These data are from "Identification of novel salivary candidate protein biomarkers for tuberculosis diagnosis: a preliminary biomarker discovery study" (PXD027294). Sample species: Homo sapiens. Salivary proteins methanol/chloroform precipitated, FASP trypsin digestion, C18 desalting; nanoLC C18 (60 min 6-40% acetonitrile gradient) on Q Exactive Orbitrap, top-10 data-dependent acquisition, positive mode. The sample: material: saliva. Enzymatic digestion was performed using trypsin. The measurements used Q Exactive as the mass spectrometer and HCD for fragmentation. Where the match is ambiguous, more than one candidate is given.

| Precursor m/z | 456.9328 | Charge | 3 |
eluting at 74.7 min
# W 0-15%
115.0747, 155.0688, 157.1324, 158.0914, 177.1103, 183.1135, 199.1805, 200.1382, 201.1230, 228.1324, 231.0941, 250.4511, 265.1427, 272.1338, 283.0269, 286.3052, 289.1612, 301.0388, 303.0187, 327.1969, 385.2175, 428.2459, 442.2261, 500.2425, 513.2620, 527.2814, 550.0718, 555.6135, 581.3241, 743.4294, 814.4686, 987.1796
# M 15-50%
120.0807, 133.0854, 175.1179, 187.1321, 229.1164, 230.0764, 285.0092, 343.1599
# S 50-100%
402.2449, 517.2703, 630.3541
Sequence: LDNLVAILDINR
Posterior probability: 0.99
Error: -0.5 ppm | Explained intensity: 62% | Bonds covered: 9 of 11 | Protein's organism: Homo sapiens
Labelled peaks:
m/z 158.0914: y1-NH3
m/z 175.1179: y1
m/z 200.1382: int(NL-CO)
m/z 201.1230: a2
m/z 228.1324: int(NL)
m/z 229.1164: b2
m/z 230.0764: int(DN)
m/z 272.1338: y2-NH3
m/z 289.1612: y2
m/z 343.1599: b3
m/z 385.2175: y3-NH3
m/z 402.2449: y3
m/z 442.2261: int(DNLV)
m/z 500.2425: y4-NH3
m/z 517.2703: y4
m/z 630.3541: y5
m/z 743.4294: y6
m/z 814.4686: y7